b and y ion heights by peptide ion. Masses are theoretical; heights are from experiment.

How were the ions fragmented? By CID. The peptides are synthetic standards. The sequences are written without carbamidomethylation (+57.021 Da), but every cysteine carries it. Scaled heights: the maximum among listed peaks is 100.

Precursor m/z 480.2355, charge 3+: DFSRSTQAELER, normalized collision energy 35
(175.119 | 4) <y1>
(263.103 | 13) <b2>
(304.162 | 5) <y2>
(309.166 | 5) <y5²⁺>
(347.661 | 4) <b6²⁺>
(373.196 | 5) <y6²⁺>
(411.691 | 14) <b7²⁺>
(417.246 | 18) <y3>
(423.719 | 2) <y7²⁺>
(447.209 | 12) <b8²⁺>
(511.731 | 11) <b9²⁺>
(545.286 | 4) <y9²⁺>
(546.288 | 17) <y4>
(568.273 | 4) <b10²⁺>
(588.802 | 100) <y10²⁺>
(617.325 | 29) <y5>
(632.794 | 1) <b11²⁺>
(694.315 | 4) <b6>
(745.384 | 4) <y6>
(822.374 | 3) <b7>
(893.411 | 2) <b8>

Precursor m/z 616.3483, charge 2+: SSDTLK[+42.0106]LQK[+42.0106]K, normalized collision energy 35
(290.098 | 4) <b3>
(317.218 | 76) <y2>
(391.146 | 12) <b4>
(421.279 | 2) <y6²⁺>
(445.277 | 52) <y3>
(458.243 | 4) <b8²⁺>
(471.803 | 6) <y7²⁺>
(504.230 | 26) <b5>
(529.316 | 22) <y8²⁺>
(543.295 | 4) <b9²⁺>
(558.361 | 100) <y4>
(572.832 | 4) <y9²⁺>
(674.336 | 55) <b6>
(728.466 | 81) <y5>
(787.420 | 57) <b7>
(841.551 | 23) <y6>
(915.478 | 78) <b8>
(942.598 | 15) <y7>
(1057.625 | 7) <y8>
(1085.584 | 2) <b9>

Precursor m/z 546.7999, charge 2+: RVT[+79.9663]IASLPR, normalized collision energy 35
(175.119 | 6) <y1>
(256.177 | 13) <b2>
(272.172 | 34) <y2>
(275.641 | 1) <b4²⁺>
(354.676 | 1) <b6²⁺>
(385.256 | 13) <y3>
(411.218 | 3) <b7²⁺>
(419.215 | 2) <y7²⁺>
(437.191 | 12) <b3>
(468.749 | 6) <y8²⁺>
(472.288 | 22) <y4>
(543.325 | 6) <y5>
(621.312 | 16) <b5>
(656.409 | 100) <y6>
(708.344 | 3) <b6>
(821.428 | 7) <b7>
(837.423 | 5) <y7>
(918.481 | 2) <b8>
(936.491 | 3) <y8>

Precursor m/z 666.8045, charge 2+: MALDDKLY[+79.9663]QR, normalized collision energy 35
(203.085 | 6) <b2>
(303.178 | 12) <y2>
(316.169 | 13) <b3>
(394.197 | 10) <y5²⁺>
(431.196 | 17) <b4>
(451.710 | 39) <y6²⁺>
(509.224 | 38) <y7²⁺>
(546.207 | 74) <y3>
(565.766 | 100) <y8²⁺>
(579.749 | 11) <b9²⁺>
(601.284 | 53) <y9²⁺>
(659.291 | 62) <y4>
(674.318 | 5) <b6>
(787.386 | 75) <y5>
(902.413 | 50) <y6>
(1017.440 | 37) <y7>
(1030.432 | 10) <b8>
(1130.524 | 13) <y8>
(1158.490 | 11) <b9>
(1201.561 | 4) <y9>

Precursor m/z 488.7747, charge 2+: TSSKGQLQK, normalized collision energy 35
(147.113 | 15) <y1>
(189.087 | 11) <b2>
(258.661 | 3) <y4²⁺>
(275.171 | 11) <y2>
(276.119 | 5) <b3>
(351.219 | 13) <y6²⁺>
(351.693 | 6) <b7²⁺>
(388.255 | 15) <y3>
(394.735 | 95) <y7²⁺>
(404.214 | 5) <b4>
(415.722 | 6) <b8²⁺>
(438.251 | 58) <y8²⁺>
(461.235 | 27) <b5>
(516.314 | 8) <y4>
(573.336 | 100) <y5>
(589.294 | 15) <b6>
(701.430 | 24) <y6>
(702.378 | 27) <b7>
(788.462 | 45) <y7>
(830.437 | 32) <b8>
(875.495 | 3) <y8>